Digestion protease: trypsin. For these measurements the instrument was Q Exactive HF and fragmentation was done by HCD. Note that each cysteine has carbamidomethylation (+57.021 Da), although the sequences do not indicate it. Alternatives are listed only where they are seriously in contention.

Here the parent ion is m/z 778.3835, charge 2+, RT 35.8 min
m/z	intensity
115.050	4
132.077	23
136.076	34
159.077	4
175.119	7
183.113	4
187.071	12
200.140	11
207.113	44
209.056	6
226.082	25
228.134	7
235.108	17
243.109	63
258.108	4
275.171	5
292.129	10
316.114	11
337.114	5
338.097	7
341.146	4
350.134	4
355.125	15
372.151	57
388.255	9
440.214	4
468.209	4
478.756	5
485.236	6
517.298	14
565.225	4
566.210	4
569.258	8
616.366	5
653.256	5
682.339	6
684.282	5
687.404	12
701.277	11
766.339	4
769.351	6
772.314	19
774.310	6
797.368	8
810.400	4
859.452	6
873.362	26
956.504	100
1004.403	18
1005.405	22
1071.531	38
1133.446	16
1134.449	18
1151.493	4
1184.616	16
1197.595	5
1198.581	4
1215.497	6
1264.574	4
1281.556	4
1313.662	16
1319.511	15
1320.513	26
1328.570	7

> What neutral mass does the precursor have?
M = (m/z − 1.00728) × 2 = 1554.752 Da.

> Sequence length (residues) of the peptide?
Number of residues: 14.

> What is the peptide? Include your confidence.
NQEIDPGDAVELQK - secure, 99%

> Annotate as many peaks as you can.
956.504  y_9
243.109  b_2
372.151  b_3
1071.531  y_10
226.082  b_2-NH3
1313.662  y_12
1184.616  y_11
355.125  b_3-NH3
517.298  y_4
187.071  internal DA
687.404  y_6
388.255  y_3
569.258  internal PGDAVE
485.236  b_4
859.452  y_8
478.756  y_9++
616.366  y_5
275.171  y_2
468.209  b_4-NH3
341.146  internal PGDA
440.214  internal PGDAV
1151.493  b_11-NH3
1264.574  b_12-NH3
258.108  internal QE
159.077  internal DA-CO
Another precursor seems to contribute: QVLGNDYIM(+15.99)DSER (2+), giving y_1 175.119, b_2 228.134, y_5 653.256, y_6 766.339, y_10 1215.497, y_11 1328.570